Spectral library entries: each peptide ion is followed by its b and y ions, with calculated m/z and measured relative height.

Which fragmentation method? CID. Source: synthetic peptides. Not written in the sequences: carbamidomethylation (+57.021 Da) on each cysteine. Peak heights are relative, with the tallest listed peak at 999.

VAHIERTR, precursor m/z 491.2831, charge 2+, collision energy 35
171.1128	88	b2
175.1190	527	y1
211.1315	43	b4^2+
275.6528	160	b5^2+
276.1666	178	y2
281.1588	64	y4^2+
308.1717	463	b3
404.2272	243	b7^2+
406.2303	999	y6^2+
421.2558	333	b4
432.2677	632	y3
441.7488	446	y7^2+
550.2984	377	b5
561.3104	257	y4
674.3944	277	y5
706.3995	232	b6
807.4471	318	b7
811.4533	233	y6
882.4904	17	y7

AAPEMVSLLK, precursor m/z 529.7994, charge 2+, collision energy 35
240.1343	2	b3
260.1969	7	y2
280.1943	1	y5^2+
369.1768	4	b4
373.2809	10	y3
410.2359	1	y7^2+
458.7622	999	y8^2+
460.3130	22	y4
494.2808	4	y9^2+
500.2173	11	b5
559.3813	11	y5
599.2858	17	b6
686.3178	6	b7
690.4219	8	y6
799.4019	7	b8
819.4645	5	y7
912.4859	13	b9
916.5172	38	y8
987.5543	1	y9

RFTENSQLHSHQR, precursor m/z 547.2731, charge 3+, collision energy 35
175.1190	129	y1
203.1159	7	b3^2+
220.6219	42	y3^2+
303.1775	166	y2
304.1768	26	b2
324.6586	69	b5^2+
332.6673	100	y5^2+
368.1747	117	b6^2+
389.2094	153	y6^2+
405.2245	80	b3
440.2365	294	y3
453.2386	111	y7^2+
496.7547	109	y8^2+
527.2685	999	y4
534.2671	424	b4
557.2755	70	b9^2+
600.7914	107	b10^2+
618.2974	18	y10^2+
648.3100	129	b5
664.3274	581	y5
669.3209	98	b11^2+
733.3502	162	b12^2+
735.3420	130	b6
742.3555	215	y12^2+
777.4114	204	y6
863.4006	252	b7
905.4700	23	y7
976.4847	234	b8
992.5021	17	y8
1200.5756	8	b10
1235.5875	8	y10

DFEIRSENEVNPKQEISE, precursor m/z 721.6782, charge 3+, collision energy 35
235.0925	97	y2
263.1026	10	b2
331.1689	3	b5^2+
348.1765	9	y3
367.1900	1	y6^2+
392.1452	8	b3
415.7163	13	y7^2+
439.2061	1	b7^2+
472.7378	25	y8^2+
477.2191	8	y4
496.2276	2	b8^2+
505.2293	12	b4
522.2720	11	y9^2+
560.7489	46	b9^2+
605.2777	12	y5
610.2831	119	b10^2+
643.8148	37	y11^2+
661.3304	10	b5
667.3046	130	b11^2+
733.3727	5	y6
829.9026	13	y14^2+
830.4254	98	y7
843.9077	27	b14^2+
877.4050	15	b7
886.4447	15	y15^2+
908.4290	151	b15^2+
944.4683	127	y8
950.9660	51	y16^2+
964.9711	999	b16^2+
991.4479	9	b8
1008.4871	362	b17^2+
1024.5001	6	y17^2+
1043.5367	12	y9
1120.4906	32	b9
1172.5793	2	y10
1219.5590	43	b10
1333.6019	39	b11
1430.6547	2	b12

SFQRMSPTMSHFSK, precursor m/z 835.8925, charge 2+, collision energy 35
234.1448	6	y2
235.1077	7	b2
363.1663	62	b3
381.2133	252	y3
419.1998	5	y7^2+
468.2238	30	b8^2+
511.2422	21	y9^2+
518.2722	166	y4
519.2674	170	b4
533.7441	16	b9^2+
576.7625	39	y10^2+
577.2601	45	b10^2+
605.3042	300	y5
645.7896	811	b11^2+
650.3079	138	b5
654.8130	64	y11^2+
719.3237	863	b12^2+
736.3447	112	y6
737.3399	564	b6
762.8398	999	b13^2+
792.3765	279	y13^2+
837.3923	4	y7
934.4451	399	y8
935.4404	276	b8
1021.4772	177	y9
1066.4808	658	b9
1152.5176	140	y10
1153.5128	801	b10
1290.5718	477	b11
1308.6188	30	y11
1436.6774	13	y12
1437.6403	139	b12
1524.6722	26	b13

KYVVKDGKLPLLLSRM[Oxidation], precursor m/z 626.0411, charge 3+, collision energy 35
292.1656	51	b2
318.1809	26	y5^2+
322.1544	47	y2
367.2158	44	b6^2+
374.7229	8	y6^2+
391.2340	150	b3
409.1864	260	y3
423.2493	586	y7^2+
459.7740	222	b8^2+
479.7914	232	y8^2+
490.3024	72	b4
516.3160	472	b9^2+
522.2704	340	y4
543.8388	160	y9^2+
564.8424	92	b10^2+
572.3495	314	y10^2+
618.3973	119	b5
635.3545	414	y5
677.9265	265	b12^2+
693.9105	321	y12^2+
733.4243	137	b6
734.4685	246	b13^2+
743.4447	426	y13^2+
748.4386	110	y6
777.9845	33	b14^2+
790.4457	143	b7
792.9789	288	y14^2+
845.4913	798	y7
856.0351	730	b15^2+
874.5106	999	y15^2+
918.5407	184	b8
958.5754	139	y8
1031.6248	285	b9
1086.6704	133	y9
1143.6918	5	y10
1258.7188	7	y11

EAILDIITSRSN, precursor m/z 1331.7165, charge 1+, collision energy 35
463.2259	28	y4
542.2820	23	b5
564.2736	30	y5
655.3661	173	b6
677.3577	61	y6
768.4502	25	b7
790.4418	999	y7
869.4979	46	b8
905.4687	47	y8
1018.5527	34	y9
1112.6310	209	b10
1131.6368	29	y10
1199.6631	220	b11
1202.6740	213	y11

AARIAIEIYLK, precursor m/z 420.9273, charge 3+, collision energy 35
143.0815	47	b2
147.1128	242	y1
150.0949	2	b3^2+
212.1337	16	y3^2+
242.1555	234	b5^2+
260.1969	293	y2
268.6758	304	y4^2+
298.6976	710	b6^2+
333.1971	277	y5^2+
363.2189	877	b7^2+
389.7391	627	y6^2+
412.2667	703	b4
425.2577	10	y7^2+
481.7997	71	y8^2+
483.3038	886	b5
501.2926	514	b9^2+
536.3442	999	y4
557.8346	277	b10^2+
595.3688	158	y10^2+
596.3879	575	b6
665.3868	891	y5
725.4304	259	b7
778.4709	160	y6
838.5145	28	b8
849.5081	12	y7
1001.5778	17	b9